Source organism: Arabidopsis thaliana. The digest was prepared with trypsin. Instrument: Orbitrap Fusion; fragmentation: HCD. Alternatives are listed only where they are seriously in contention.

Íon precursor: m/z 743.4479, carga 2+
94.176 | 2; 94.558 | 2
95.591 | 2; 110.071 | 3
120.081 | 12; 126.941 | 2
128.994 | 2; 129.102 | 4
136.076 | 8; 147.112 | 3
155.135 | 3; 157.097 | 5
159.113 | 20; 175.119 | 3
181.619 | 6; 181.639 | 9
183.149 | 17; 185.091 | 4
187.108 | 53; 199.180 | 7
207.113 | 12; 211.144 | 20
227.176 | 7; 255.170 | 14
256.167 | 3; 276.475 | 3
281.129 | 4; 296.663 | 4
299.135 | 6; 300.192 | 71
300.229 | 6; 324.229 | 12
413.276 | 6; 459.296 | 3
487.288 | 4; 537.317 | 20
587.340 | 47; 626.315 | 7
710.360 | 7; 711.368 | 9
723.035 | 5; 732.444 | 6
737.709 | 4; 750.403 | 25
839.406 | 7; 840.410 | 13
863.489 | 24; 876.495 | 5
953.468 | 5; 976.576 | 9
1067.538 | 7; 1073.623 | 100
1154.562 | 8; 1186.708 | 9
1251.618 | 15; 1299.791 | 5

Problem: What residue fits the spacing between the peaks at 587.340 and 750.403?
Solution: The match is tyrosine (Y): gap 163.063, residue mass 163.063.

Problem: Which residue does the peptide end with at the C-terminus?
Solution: Lysine, K.

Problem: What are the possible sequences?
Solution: SVILPIIYPTLEK, 0.99

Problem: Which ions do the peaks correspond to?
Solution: y(9) at 1073.623 | b(3) at 300.192 | b(2) at 187.108 | y(5) at 587.340 | y(6) at 750.403 | y(7) at 863.489 | y(9)++ at 537.317 | LP internal at 211.144 | a(2) at 159.113 | LP-CO internal at 183.149 | ILP internal at 324.229 | y(10) at 1186.708 | y(8) at 976.576 | Imm-Y at 136.076 | IL-CO internal at 199.180 | IL internal at 227.176 | b(4) at 413.276 | y(11) at 1299.791 | PIIY internal at 487.288 | y(1)-H2O at 129.102 | y(1) at 147.112

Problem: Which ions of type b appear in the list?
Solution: b2, b3 and b4.